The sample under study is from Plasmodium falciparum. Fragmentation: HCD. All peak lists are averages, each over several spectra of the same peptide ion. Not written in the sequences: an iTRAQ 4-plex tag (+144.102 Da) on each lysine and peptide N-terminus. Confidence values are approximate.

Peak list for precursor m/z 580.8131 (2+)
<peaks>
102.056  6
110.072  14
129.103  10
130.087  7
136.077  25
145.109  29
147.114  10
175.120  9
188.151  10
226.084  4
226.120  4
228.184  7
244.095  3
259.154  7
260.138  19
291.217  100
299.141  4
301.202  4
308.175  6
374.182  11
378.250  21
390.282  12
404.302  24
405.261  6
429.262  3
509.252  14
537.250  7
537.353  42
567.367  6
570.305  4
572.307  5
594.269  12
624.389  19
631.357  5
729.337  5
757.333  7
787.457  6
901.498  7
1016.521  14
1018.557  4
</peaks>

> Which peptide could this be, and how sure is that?
DNYGYIK (secure, 99%)

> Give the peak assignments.
136.077 -> Y immonium, 145.109 -> tag ion, 260.138 -> b1, 291.217 -> y1, 374.182 -> b2, 404.302 -> y2, 509.252 -> a3, 537.250 -> b3, 567.367 -> y3, 572.307 -> precursor-NH3^2, 594.269 -> b4, 624.389 -> y4, 729.337 -> a5, 757.333 -> b5, 787.457 -> y5, 901.498 -> y6

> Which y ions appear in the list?
y1, y2, y3, y4, y5 and y6.

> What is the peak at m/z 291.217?
The annotation at m/z 291.217 is y1, which stands for the last residue (K), charge 1+.

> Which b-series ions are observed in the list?
b1, b2, b3, b4 and b5.